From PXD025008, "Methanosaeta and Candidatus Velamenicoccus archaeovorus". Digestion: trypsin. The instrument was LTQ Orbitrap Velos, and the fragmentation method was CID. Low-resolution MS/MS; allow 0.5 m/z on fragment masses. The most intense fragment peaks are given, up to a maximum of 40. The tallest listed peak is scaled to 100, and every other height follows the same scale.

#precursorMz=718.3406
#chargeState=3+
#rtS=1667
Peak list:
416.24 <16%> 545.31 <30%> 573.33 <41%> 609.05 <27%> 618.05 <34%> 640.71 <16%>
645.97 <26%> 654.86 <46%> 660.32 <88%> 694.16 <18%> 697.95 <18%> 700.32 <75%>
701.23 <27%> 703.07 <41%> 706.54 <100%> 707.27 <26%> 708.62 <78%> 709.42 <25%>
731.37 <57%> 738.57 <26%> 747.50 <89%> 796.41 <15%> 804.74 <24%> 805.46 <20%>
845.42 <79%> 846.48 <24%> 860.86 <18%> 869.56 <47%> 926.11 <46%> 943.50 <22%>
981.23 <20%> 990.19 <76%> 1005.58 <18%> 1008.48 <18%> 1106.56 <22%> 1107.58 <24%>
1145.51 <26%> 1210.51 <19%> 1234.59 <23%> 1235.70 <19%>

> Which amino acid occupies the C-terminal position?
R (arginine).

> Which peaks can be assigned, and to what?
y3 416.24
y4 545.31
y5 660.32
y6 731.37
y7 845.42
y8 1008.48
y10 1210.51
y12++ 706.54
b10 943.50
b12 1145.51
b12++ 573.33
b13++ 654.86
b15++ 747.50
b16++ 804.74
b17++ 869.56
b18++ 926.11
b19++ 990.19
y9-NH3 1106.56
y12-H2O++ 697.95
b13-H2O++ 645.97
b15-H2O++ 738.57
b17-NH3++ or b17-H2O++ 860.86
y7 iso1 846.48

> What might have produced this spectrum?
KGAIAEGNTTSDYNADEIQR (99%)

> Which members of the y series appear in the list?
y3, y4, y5, y6, y7, y8, y10 and y12.

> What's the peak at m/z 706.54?
Assignment for m/z 706.54: y12++, i.e. the last 12 residues (TTSDYNADEIQR), charge 2+.

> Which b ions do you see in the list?
b10, b12, b13, b15, b16, b17, b18 and b19.

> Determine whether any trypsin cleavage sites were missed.
It contains 1, located after K1.